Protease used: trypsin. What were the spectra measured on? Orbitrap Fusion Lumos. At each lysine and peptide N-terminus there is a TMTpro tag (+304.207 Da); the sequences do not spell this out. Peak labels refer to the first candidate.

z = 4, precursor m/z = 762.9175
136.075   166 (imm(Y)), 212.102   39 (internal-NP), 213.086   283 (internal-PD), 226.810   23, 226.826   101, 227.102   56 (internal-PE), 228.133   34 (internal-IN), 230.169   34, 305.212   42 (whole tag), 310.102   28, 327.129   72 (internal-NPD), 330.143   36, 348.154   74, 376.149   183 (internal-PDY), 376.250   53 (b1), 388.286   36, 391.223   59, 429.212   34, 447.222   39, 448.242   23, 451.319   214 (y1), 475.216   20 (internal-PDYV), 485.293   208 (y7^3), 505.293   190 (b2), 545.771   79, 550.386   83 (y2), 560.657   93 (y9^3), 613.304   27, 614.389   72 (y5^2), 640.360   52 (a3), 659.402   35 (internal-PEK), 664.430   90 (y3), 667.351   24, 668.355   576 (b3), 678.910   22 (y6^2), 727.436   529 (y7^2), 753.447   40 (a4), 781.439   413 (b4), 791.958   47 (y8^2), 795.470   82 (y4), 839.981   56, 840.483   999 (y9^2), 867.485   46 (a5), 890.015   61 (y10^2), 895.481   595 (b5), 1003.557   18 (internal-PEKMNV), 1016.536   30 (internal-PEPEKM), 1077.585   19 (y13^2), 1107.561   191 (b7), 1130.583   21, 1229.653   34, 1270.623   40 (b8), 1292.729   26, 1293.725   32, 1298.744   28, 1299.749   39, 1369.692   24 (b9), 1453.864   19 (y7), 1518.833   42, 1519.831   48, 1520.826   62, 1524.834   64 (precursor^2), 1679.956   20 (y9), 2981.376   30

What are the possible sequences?
#1 AEYINPDYVPEPEKMNVK	99%